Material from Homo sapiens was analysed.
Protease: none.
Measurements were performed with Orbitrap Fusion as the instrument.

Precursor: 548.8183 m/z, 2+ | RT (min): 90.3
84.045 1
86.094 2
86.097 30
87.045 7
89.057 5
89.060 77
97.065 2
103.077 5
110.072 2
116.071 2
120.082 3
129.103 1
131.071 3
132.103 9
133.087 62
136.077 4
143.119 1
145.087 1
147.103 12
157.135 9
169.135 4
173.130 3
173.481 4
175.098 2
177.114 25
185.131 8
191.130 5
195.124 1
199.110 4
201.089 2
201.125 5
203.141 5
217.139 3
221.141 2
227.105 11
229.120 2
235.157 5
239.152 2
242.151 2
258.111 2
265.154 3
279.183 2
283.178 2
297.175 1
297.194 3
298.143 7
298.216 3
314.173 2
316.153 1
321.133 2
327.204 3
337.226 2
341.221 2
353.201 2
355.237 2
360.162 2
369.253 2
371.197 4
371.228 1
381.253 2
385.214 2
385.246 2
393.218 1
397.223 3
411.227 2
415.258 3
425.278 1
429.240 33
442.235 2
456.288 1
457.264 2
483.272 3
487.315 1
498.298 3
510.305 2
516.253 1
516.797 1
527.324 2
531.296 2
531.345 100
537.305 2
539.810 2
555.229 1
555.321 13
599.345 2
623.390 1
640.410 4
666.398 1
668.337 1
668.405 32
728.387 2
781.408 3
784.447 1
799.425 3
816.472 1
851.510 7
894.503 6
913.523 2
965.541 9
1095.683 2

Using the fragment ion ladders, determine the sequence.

The precursor is at m/z 548.8183, its charge is 2+, and its neutral mass is 1095.622 Da.

y series, C-terminal residue first, counted from water plus a proton (19.018):
y1 132.103: +113.085 = L/I
y2 203.141: +71.038 = A
y4 429.240: +226.099 = a gap that may be E + P (this step gives no order)
y6 599.345: +170.105 = a gap that may be A + V, or G + L/I (this step gives no order)
y7 728.387: +129.042 = E
y8 799.425: +71.038 = A
End of the y ladder to MH+: 297.20 = a gap, left open

b ladder, read from the N-terminal end, beginning with a proton (1.007):
b2 185.131: +184.124 = a gap that may be A + L/I (this step gives no order)
b3 298.216: +113.085 = L/I
b4 369.253: +71.037 = A
b5 498.298: +129.045 = E
b6 555.321: +57.023 = G
b7 668.405: +113.084 = L/I
b9 894.503: +226.098 = a gap that may be E + P (this step gives no order)
b10 965.541: +71.038 = A
Spacing between the final b ion and MH+ minus water: 113.08 = L/I

Partial sequence: (184.124 Da)LAEGL(226.098 Da)AL. L is written for L/I.

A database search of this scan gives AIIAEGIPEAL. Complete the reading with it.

184.124 Da is AI, whose residues add up to 184.121.
226.098 Da is PE, whose residues add up to 226.095.
Total: 1095.618 Da calculated, 1095.622 Da from the precursor.

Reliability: 0.99
Peak identities: 429.24 -> y(4), 668.41 -> b(7), 86.10 -> Imm-L/I, 555.32 -> b(6), 157.14 -> a(2), 132.10 -> y(1), 965.54 -> b(10), 185.13 -> b(2), 298.14 -> int PEA, 894.50 -> b(9), 203.14 -> y(2), 640.41 -> a(7), 371.20 -> int IAEG, 799.43 -> y(8), 298.22 -> b(3), 498.30 -> b(5), 258.11 -> int AEG, 369.25 -> b(4), 411.23 -> y(4)-H2O, 314.17 -> y(3)-H2O, 599.35 -> y(6), 728.39 -> y(7), 527.32 -> a(6), 537.31 -> b(6)-H2O, 84.05 -> Imm-E-H2O